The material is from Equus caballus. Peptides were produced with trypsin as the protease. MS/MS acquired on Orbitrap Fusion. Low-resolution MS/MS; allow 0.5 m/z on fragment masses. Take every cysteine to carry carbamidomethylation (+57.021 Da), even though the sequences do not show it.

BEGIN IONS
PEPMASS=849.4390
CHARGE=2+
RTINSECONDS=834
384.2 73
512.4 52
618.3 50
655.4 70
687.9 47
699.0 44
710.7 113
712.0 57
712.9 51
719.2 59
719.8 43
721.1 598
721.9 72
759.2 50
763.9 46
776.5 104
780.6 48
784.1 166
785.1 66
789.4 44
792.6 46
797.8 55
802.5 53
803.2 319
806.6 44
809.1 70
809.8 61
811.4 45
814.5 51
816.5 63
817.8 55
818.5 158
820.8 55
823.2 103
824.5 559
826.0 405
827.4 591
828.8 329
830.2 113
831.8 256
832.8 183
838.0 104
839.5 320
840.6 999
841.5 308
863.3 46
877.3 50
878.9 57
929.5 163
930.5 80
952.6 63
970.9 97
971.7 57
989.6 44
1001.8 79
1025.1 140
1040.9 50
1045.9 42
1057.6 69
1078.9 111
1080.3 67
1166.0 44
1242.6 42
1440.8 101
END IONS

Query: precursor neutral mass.
1696.863 Da, which is the difference m/z − 1.00728 multiplied by 2.

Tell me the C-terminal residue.
The residue is leucine or isoleucine (L/I).

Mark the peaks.
ion	m/z
y5	618.3
y8 +PTL	929.5
y9 +K	1057.6
y11 +GQ	1242.6
y13 +PT	1440.8
y13++	721.1
b14++	784.1
y7-H2O	814.5
p-H2O++	840.6
y8 13C	930.5

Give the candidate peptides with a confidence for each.
EQPTGQKPTLKNDEL
Confidence: 99%

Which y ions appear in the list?
y5, y8, y9, y11 and y13.